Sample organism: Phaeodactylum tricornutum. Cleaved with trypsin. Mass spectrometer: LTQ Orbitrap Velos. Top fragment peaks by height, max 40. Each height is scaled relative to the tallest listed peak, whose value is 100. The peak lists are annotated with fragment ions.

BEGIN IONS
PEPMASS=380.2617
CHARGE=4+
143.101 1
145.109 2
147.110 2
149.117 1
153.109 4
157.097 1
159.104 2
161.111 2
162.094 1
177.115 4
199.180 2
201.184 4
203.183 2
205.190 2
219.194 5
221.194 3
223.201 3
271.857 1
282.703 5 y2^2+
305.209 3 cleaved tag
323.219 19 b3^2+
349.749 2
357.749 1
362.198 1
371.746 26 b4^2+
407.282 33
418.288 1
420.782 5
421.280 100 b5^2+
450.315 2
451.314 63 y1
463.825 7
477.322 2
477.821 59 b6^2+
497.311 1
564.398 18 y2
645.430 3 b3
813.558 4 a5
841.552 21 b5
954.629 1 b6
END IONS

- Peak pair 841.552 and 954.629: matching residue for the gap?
  Taking the difference yields 113.077, in agreement with leucine or isoleucine (L/I), residue mass 113.084.

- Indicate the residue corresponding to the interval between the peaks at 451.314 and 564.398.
  The step is 113.084; leucine or isoleucine (L/I) has residue mass 113.084 and matches it.

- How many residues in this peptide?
  8 amino acid residues.

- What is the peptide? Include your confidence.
  [iTRAQ8plex]-RLAPVLIK[iTRAQ8plex]
Match confidence: 95%

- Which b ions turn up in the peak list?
  b3, b4, b5 and b6.

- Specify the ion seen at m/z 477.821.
  The signal at m/z 477.821 corresponds to b6^2+, namely the first 6 residues (RLAPVL), charge 2+.